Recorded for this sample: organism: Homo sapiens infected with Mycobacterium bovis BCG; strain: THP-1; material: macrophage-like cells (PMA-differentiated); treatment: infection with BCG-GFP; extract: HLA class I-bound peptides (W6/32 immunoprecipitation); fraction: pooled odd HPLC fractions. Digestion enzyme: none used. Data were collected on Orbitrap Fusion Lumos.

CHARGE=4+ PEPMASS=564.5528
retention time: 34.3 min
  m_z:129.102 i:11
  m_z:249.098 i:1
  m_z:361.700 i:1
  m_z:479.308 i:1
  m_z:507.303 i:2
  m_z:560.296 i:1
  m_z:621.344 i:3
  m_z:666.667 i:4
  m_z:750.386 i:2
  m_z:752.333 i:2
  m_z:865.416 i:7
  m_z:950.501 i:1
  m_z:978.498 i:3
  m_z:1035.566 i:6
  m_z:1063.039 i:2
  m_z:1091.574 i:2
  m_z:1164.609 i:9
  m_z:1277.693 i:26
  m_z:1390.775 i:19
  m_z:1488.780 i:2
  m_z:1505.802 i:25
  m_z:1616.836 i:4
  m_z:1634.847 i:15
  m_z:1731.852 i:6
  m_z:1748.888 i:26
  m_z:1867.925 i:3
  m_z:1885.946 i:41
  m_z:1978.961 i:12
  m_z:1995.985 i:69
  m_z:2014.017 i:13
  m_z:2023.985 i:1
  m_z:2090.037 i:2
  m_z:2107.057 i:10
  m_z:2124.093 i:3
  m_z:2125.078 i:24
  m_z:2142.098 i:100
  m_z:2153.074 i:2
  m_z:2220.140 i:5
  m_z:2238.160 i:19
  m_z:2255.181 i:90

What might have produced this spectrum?
IKQHNEDILEYKRRNGLE
ID confidence: very high

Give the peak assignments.
479.308 (a4) | 507.303 (b4) | 560.296 (prec-17(4+)) | 621.344 (b5) | 750.386 (b6) | 865.416 (b7) | 950.501 (a8) | 978.498 (b8) | 1035.566 (y8) | 1063.039 (y17-17(2+)) | 1091.574 (b9) | 1164.609 (y9) | 1277.693 (y10) | 1390.775 (y11) | 1488.780 (y12-17) | 1505.802 (y12) | 1616.836 (y13-18) | 1634.847 (y13) | 1731.852 (y14-17) | 1748.888 (y14) | 1867.925 (y15-18) | 1885.946 (y15) | 1995.985 (y16-18) | 2014.017 (y16) | 2124.093 (y17-18) | 2125.078 (y17-17) | 2142.098 (y17) | 2255.181 (prec)

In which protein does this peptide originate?
NADH dehydrogenase [ubiquinone] 1 subunit C1, mitochondrial (NDUFC1, O43677, Homo sapiens), residues 59 to 76.

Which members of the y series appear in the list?
y8, y9, y10, y11, y12, y13, y14, y15, y16 and y17.

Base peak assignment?
The ion at m/z 2142.098 is y17, corresponding to the last 17 residues (KQHNEDILEYKRRNGLE), charge 1+.